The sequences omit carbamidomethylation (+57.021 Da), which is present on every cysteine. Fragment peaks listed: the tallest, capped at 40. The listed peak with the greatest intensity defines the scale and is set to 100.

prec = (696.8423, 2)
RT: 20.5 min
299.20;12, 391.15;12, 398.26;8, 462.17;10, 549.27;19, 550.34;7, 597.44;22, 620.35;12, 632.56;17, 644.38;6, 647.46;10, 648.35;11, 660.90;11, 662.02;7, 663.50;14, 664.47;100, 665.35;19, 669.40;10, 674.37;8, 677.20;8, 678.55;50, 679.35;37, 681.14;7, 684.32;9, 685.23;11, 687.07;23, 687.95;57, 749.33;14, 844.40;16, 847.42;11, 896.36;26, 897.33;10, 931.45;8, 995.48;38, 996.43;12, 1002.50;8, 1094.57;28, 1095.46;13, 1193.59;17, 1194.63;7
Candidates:
- AQVVVM(+15.99)EASASER (very high, 99%)
Calculated mass: 1391.6715 Da | Precursor mass error: -1.0 ppm | Cleavages seen: 9 of 12 | Source protein: Uncharacterized protein (CHLRE_12g522000v5, A0A2K3D457) | Organism: Chlamydomonas reinhardtii | Stretches of unproven order: A1-Q2, S11-R13
Fragment ions: 299.20 is b3, 391.15 is y3, 398.26 is b4, 462.17 is y4, 549.27 is y5, 550.34 is y5 13C, 597.44 is y11^2, 620.35 is y6, 644.38 is b6, 687.95 is precursor-18^2, 749.33 is y7, 844.40 is b8, 896.36 is y8, 897.33 is y8 13C, 931.45 is b9, 995.48 is y9, 996.43 is y9 13C, 1002.50 is b10, 1094.57 is y10, 1095.46 is y10 13C, 1193.59 is y11, 1194.63 is y11 13C

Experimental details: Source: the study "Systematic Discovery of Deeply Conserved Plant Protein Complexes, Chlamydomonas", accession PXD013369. The sample is from Chlamydomonas reinhardtii. Sample details: run type: fraction series; material: whole cells; fraction: 50. The proteins were cleaved with trypsin. Precursor fragmentation: CID. Expect fragment mass errors of up to 0.5 m/z.